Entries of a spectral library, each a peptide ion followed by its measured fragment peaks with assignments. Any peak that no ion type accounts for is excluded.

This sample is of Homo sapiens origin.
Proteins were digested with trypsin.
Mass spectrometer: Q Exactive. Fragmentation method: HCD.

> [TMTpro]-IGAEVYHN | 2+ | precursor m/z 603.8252
102.055[3] (imm(E))
110.072[100] (imm(H))
136.076[29] (imm(Y))
252.109[7] (y2-H2O)
253.093[8] (y2-NH3)
258.109[2] (int GAE)
270.119[27] (y2)
273.134[4] (int YH-CO)
301.129[13] (int YH)
305.214[5] (cleaved tag)
357.176[1] (int GAEV)
390.303[6] (a1)
400.198[1] (int VYH)
416.155[2] (y3-NH3)
418.298[15] (b1)
433.183[4] (y3)
475.320[8] (b2)
518.362[3] (a3)
546.357[14] (b3)
647.404[8] (a4)
675.399[62] (b4)
746.473[8] (a5)
774.468[31] (b5)
909.536[4] (a6)
937.532[7] (b6)
ID confidence: 99%

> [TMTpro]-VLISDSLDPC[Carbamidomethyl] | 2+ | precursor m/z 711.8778
173.128[2] (int IS-CO)
179.048[49] (y1)
185.092[5] (int DP-CO)
201.123[2] (int IS)
203.066[2] (int SD)
213.087[3] (int DP)
276.101[100] (y2)
305.214[7] (cleaved tag)
316.150[1] (int ISD)
376.288[11] (a1)
391.128[4] (y3)
404.283[31] (b1)
489.372[2] (a2)
517.367[29] (b2)
602.455[2] (a3)
630.451[13] (b3)
717.483[3] (b4)
832.510[10] (b5)
891.544[1] (a6)
901.532[3] (b6-H2O)
919.541[5] (b6)
1147.652[4] (b8)
ID confidence: 99%

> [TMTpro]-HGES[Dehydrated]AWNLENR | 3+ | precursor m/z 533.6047
102.055[15] (imm(E))
110.072[33] (imm(H))
112.087[6] (imm(R-NH3))
158.092[10] (y1-NH3)
159.092[50] (imm(W))
175.119[34] (y1)
200.139[4] (int NL-CO)
221.640[100] (b1++)
228.134[5] (int NL)
238.082[3] (int GES[Dehydrated]-H2O)
250.151[28] (b2++)
256.093[5] (int GES[Dehydrated])
272.135[10] (y2-NH3)
289.162[21] (y2)
301.129[6] (int WN)
305.214[17] (cleaved tag)
314.672[12] (b3++)
340.179[4] (b4-H2O++)
349.183[36] (b4++)
384.702[4] (b5++)
414.278[10] (a1)
418.205[8] (y3)
441.187[4] (int S[Dehydrated]AWN)
442.273[20] (b1)
499.295[14] (b2)
531.289[12] (y4)
628.340[4] (b3)
645.331[26] (y5)
697.358[12] (b4)
768.395[6] (b5)
831.410[17] (y6)
902.446[4] (y7)
971.469[27] (y8)
ID confidence: 90%

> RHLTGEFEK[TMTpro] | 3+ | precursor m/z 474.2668
102.055[23] (imm(E))
110.072[19] (imm(H))
112.087[7] (imm(R-NH3))
120.081[100] (imm(F))
159.077[6] (int TG)
187.071[5] (int GE)
223.155[3] (int HL-CO)
226.164[3] (y1++)
245.648[4] (b4-H2O++)
249.124[6] (int EF-CO)
251.150[4] (int HL)
266.173[3] (a2)
274.158[3] (b5-H2O++)
277.118[4] (int EF)
277.141[9] (b2-NH3)
281.679[3] (y2-H2O++)
283.164[8] (b5++)
294.167[18] (b2)
305.214[11] (cleaved tag)
347.685[4] (b6++)
379.257[7] (a3)
407.251[8] (b3)
451.320[53] (y1)
490.289[3] (b4-H2O)
508.300[4] (b4)
537.326[6] (a5)
562.352[10] (y2-H2O)
565.321[13] (b5)
580.363[24] (y2)
666.369[30] (a6)
677.336[4] (b6-NH3)
694.363[37] (b6)
727.432[4] (y3)
813.437[10] (a7)
841.432[3] (b7)
ID confidence: 99%